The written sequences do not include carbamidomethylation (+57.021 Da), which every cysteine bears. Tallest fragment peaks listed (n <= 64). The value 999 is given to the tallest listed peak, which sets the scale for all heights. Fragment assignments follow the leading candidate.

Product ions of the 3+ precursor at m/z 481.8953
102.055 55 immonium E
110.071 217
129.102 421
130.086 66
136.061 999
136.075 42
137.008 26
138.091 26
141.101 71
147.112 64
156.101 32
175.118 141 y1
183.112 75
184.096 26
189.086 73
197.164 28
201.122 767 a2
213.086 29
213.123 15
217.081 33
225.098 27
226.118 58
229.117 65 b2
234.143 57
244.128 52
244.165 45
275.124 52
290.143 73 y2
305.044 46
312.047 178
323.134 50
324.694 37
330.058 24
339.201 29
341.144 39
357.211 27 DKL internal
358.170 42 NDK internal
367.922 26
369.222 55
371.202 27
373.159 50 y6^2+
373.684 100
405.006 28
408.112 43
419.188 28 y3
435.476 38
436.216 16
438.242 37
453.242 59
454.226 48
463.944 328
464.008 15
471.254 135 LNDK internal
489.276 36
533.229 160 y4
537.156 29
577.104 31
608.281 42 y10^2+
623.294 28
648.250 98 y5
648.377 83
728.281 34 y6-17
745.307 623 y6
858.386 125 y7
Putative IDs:
- DLNDKLPDNEDR 99%
Matched intensity: 38%
Bond coverage: 8 of 11
From protein: Adenomatous polyposis coli protein (Apc, P70478)
Location: 1820-1831
Residues whose order the peaks leave open: D1-L2, N3-K5

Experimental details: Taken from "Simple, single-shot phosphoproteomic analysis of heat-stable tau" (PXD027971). The study covers Macaca mulatta and Rattus norvegicus. Digested with trypsin. The experiment used Q Exactive as its mass spectrometer.